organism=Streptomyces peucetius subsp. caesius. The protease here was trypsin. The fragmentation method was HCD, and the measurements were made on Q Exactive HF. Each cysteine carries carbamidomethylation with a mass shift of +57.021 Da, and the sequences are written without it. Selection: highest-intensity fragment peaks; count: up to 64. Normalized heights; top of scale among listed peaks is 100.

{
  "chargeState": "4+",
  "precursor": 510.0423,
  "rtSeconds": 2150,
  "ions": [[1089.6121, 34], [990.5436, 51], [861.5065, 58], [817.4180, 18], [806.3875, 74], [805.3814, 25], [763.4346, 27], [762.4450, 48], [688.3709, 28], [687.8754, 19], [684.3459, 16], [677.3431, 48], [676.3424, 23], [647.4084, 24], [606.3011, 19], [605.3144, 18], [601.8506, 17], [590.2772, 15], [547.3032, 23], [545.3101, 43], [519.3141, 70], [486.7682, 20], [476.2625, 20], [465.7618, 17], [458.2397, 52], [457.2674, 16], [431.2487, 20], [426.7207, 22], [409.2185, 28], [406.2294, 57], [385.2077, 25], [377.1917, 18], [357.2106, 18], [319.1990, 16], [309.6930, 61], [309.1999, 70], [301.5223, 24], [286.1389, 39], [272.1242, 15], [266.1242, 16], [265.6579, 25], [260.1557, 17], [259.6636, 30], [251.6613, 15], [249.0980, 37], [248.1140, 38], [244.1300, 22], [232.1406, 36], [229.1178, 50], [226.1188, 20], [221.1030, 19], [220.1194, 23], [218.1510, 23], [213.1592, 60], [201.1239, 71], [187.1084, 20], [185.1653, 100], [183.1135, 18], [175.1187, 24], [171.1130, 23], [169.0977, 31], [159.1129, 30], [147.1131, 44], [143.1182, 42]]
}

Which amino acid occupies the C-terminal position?
Lysine, K.

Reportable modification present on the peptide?
No modification to report.

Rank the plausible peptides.
QHKVAVGDIVEVDKISTAK [confident, 99%]

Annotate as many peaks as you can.
143.12 → int VA-CO
147.11 → y1
171.11 → int VA
185.17 → int IV-CO
201.12 → y2-NH3
213.16 → int IV
218.15 → y2
229.12 → int DI
244.13 → int DK
248.11 → b2-H2O
249.10 → b2-NH3
260.16 → y5++
266.12 → b2
272.12 → int VGD
286.14 → int GDI
319.20 → y3
357.21 → int DKI
377.19 → b3-NH3
385.21 → int VGDI
406.23 → y4
409.22 → b8-H2O++
431.25 → y8++
465.76 → b9-H2O++
476.26 → b4-NH3
486.77 → y9-H2O++
519.31 → y5
545.31 → y10++
547.30 → b5-NH3
601.85 → y11++
647.41 → y6
687.88 → y13++
688.37 → y13++ isotope
762.45 → y7
817.42 → b8-H2O
861.51 → y8
990.54 → y9
1089.61 → y10